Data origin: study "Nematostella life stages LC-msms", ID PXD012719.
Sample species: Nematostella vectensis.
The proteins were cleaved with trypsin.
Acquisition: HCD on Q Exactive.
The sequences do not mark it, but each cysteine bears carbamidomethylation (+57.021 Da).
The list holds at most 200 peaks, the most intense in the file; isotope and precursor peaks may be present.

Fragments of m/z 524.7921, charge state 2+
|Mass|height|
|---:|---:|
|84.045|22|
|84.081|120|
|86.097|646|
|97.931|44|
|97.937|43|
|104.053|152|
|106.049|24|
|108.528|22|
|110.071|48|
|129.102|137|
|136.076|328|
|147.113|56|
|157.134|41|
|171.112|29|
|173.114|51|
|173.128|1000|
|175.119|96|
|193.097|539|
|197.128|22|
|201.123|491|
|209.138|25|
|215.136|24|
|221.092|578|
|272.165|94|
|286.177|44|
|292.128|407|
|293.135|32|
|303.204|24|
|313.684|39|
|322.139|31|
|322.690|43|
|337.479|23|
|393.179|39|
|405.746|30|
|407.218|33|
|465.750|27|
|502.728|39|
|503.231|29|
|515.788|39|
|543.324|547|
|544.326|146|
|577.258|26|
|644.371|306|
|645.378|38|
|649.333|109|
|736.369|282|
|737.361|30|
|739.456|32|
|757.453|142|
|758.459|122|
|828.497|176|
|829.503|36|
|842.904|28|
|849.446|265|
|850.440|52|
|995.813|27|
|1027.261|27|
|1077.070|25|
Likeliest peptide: GYALTPGLTR [99%]
Monoisotopic mass: 1047.5713 Da
Precursor error: -1.6 ppm
Precursor neutral mass: 1047.570 Da
Explained peaks: immonium L/I 86.097, immonium Y 136.076, internal GL 171.112, y1 175.119, a2 193.097, b2 221.092, y5²⁺ 272.165, internal ALT 286.177, b3 292.128, b3 iso1 293.135, y6-H2O²⁺ 313.684, y6²⁺ 322.690, y8-H2O²⁺ 405.746, precursor-H2O²⁺ 515.788, y5 543.324, y5 iso1 544.326, y6 644.371, y6 iso1 645.378, y7 757.453, y7 iso1 758.459, y8 828.497, y8 iso1 829.503
Probable second peptide in the scan: SLLSTNMGVK (2+, m/z 525.29): y1 147.113, b2 201.123, y3 303.204, y6 649.333, y7 736.369, y8 849.446